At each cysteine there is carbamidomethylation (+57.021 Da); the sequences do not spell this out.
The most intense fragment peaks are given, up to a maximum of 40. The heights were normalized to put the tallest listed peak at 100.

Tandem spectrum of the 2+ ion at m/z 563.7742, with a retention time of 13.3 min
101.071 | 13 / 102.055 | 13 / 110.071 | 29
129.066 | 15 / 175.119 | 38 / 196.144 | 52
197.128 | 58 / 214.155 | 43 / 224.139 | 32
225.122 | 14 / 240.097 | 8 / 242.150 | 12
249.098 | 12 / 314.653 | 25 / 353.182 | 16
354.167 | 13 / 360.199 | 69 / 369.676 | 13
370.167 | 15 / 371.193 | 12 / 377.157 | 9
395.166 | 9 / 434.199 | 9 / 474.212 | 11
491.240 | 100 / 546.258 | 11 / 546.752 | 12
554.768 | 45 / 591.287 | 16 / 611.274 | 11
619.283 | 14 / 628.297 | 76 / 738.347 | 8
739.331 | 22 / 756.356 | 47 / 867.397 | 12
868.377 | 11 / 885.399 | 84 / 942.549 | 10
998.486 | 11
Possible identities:
  QLEQHMGQR - 0.99
Mods: none
Assignments: y4 (491.240), y7 (885.399), y5 (628.297), y3 (360.199), y6 (756.356), prec-H2O++ (554.768), a2 (214.155), y1 (175.119), b2-H2O (224.139), immonium H (110.071), y5++ (314.653), y6-NH3 (739.331), b3-H2O (353.182), y6-NH3++ (370.167), b5-NH3 (619.283), b2-NH3 (225.122), immonium E (102.055), a1 (101.071), b3-NH3 (354.167), b3 (371.193), y7-H2O (867.397), b2 (242.150), y8 (998.486), y7-NH3 (868.377), y5-NH3 (611.274), y4-NH3 (474.212), int. EQH (395.166), y7-H2O++ (434.199), int. EQH-H2O (377.157)

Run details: Conditions of this sample: run type: standard. These are HCD spectra. No biological sample was used; the peptides were synthesised.